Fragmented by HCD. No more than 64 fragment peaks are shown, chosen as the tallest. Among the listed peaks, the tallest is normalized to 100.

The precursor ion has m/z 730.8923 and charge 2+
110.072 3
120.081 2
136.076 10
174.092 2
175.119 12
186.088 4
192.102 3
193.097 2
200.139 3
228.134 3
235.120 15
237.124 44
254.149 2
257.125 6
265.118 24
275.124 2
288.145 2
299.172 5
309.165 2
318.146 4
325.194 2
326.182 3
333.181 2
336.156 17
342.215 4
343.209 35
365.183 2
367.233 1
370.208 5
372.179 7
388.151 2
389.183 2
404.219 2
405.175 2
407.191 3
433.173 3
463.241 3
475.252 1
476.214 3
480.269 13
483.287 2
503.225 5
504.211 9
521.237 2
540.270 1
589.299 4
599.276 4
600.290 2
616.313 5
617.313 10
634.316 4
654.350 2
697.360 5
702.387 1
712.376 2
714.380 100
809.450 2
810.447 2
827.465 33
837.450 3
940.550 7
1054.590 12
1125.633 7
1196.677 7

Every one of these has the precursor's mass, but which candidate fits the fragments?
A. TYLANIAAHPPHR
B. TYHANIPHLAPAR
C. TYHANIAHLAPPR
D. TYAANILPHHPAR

Candidate D.

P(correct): 0.99
Marked peaks: 175.12 = y(1), 343.21 = y(3), 480.27 = y(4), 714.38 = y(6), 827.47 = y(7), 940.55 = y(8), 1054.59 = y(9), 1125.63 = y(10), 1196.68 = y(11), 265.12 = b(2), 336.16 = b(3), 407.19 = b(4), 521.24 = b(5), 634.32 = b(6), 326.18 = y(3)-NH3, 463.24 = y(4)-NH3, 697.36 = y(6)-NH3, 318.15 = b(3)-H2O, 389.18 = b(4)-H2O, 503.23 = b(5)-H2O, 504.21 = b(5)-NH3, 616.31 = b(6)-H2O, 237.12 = a(2), 186.09 = AN internal, 200.14 = NI-CO internal, 228.13 = NI internal, 235.12 = PH internal, 257.13 = AAN internal, 275.12 = HH internal, 299.17 = ANI internal, 370.21 = AANI internal, 372.18 = PHH internal, 540.27 = PHHPA internal, 110.07 = Imm-H, 136.08 = Imm-Y